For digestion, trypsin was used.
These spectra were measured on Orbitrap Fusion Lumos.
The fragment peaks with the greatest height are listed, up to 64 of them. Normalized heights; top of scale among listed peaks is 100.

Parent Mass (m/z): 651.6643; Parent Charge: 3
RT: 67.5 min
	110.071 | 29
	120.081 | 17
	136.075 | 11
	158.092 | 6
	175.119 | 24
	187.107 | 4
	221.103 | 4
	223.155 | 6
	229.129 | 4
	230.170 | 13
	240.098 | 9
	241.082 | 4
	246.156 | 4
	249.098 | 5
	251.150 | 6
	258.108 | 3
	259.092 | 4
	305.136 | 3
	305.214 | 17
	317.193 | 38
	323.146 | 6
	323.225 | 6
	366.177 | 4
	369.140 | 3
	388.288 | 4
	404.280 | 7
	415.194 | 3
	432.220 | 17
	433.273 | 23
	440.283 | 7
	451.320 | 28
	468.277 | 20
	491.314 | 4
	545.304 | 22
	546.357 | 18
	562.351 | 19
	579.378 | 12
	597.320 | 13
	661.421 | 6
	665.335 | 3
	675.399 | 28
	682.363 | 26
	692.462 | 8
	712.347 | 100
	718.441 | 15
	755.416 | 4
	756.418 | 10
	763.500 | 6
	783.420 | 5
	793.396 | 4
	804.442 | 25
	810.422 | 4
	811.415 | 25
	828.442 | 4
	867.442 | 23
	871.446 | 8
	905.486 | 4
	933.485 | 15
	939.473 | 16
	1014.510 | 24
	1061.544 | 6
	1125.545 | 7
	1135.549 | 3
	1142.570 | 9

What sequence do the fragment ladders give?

A precursor at m/z 651.6643 with charge 3+ means a neutral mass of 1951.971 Da.

y ladder from the C-terminus, baseline water + proton = 19.018:
y1 175.119: +156.101 = R
y2 246.156: +71.037 = A
y3 317.193: +71.037 = A
y4 432.220: +115.027 = D
y5 545.304: +113.084 = L/I
y6 682.363: +137.059 = H
y7 810.422: +128.059 = Q
y8 867.442: +57.020 = G
y9 1014.510: +147.068 = F
y10 1142.570: +128.060 = Q
Final y -> MH+: 810.41 = an unresolved gap

The b-ion series, read from the N-terminus, with a start of 1.007 (one proton):
b1 468.277: +467.270 = Y with the terminal +304.21
b2 597.320: +129.043 = E
b3 712.347: +115.027 = D
b4 811.415: +99.068 = V
b5 939.473: +128.058 = Q

The sequence assigned to this spectrum is [+304.2071]-YEDVQFGQHLDAAR, and its computed mass is 1951.971 Da. The steps do not tell L from I, so the letters chosen there are not shown by the ladders.

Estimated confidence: 99%
Fragment assignments: 110.071 imm. H, 120.081 imm. F, 136.075 imm. Y, 158.092 y1-NH3, 175.119 y1, 223.155 internal-HL-CO, 229.129 y2-NH3, 246.156 y2, 251.150 internal-HL, 258.108 internal-DAA, 305.214 intact tag, 317.193 y3, 323.146 internal-GQH, 366.177 internal-HLD, 415.194 y4-NH3, 432.220 y4, 440.283 a1, 468.277 b1, 545.304 y5, 597.320 b2, 665.335 y6-NH3, 682.363 y6, 712.347 b3, 783.420 a4, 810.422 y7, 811.415 b4, 867.442 y8, 939.473 b5, 1014.510 y9, 1125.545 b7-H2O, 1142.570 y10
Likely also present: [+304.2071]-QLEEEQQALQK[+304.2071] (3+), giving 451.320 y1, 546.357 b2, 579.378 y2, 675.399 b3, 692.462 y3, 763.500 y4, 804.442 b4, 933.485 b5, 1061.544 b6